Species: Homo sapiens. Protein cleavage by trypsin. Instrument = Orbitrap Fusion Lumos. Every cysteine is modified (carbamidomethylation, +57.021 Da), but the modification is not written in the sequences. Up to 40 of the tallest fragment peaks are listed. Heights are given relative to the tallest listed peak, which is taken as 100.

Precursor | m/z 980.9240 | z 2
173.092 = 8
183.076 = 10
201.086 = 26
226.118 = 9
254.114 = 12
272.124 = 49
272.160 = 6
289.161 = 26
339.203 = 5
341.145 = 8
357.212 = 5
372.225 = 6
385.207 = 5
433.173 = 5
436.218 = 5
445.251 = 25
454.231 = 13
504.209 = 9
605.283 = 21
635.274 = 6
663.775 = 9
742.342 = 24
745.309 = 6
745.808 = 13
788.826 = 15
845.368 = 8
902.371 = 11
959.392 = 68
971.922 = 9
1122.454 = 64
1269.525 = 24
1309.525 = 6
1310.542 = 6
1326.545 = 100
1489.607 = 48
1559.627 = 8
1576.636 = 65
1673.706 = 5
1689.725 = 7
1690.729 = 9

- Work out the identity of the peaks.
  289.16 (y3 +GGR), 445.25 (y5 +GV), 605.28 (y6 +C), 742.34 (y7 +H), 902.37 (y8 +C), 959.39 (y9 +G), 1122.45 (y10 +Y), 1269.53 (y11 +F), 1326.55 (y12 +G), 663.78 (y12++), 1489.61 (y13 +Y), 745.31 (y13++), 1576.64 (y14 +S), 788.83 (y14++), 1689.73 (y15 +L), 845.37 (y15++), 201.09 (b2 +EA), 272.12 (b3 +A), 385.21 (b4 +L), 1309.53 (y12-NH3), 1559.63 (y14-NH3), 183.08 (b2-H2O), 254.11 (b3-H2O), 454.23 (b5-H2O), 173.09 (a2), 357.21 (a4), 971.92 (parent-H2O++), 272.16 (internal ALS), 1690.73 (y15 M+1)

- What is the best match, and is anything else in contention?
  EAALSYGFYGCHCGVGGR (prob. 99%)

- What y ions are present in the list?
  y3, y5, y6, y7, y8, y9, y10, y11, y12, y13, y14 and y15.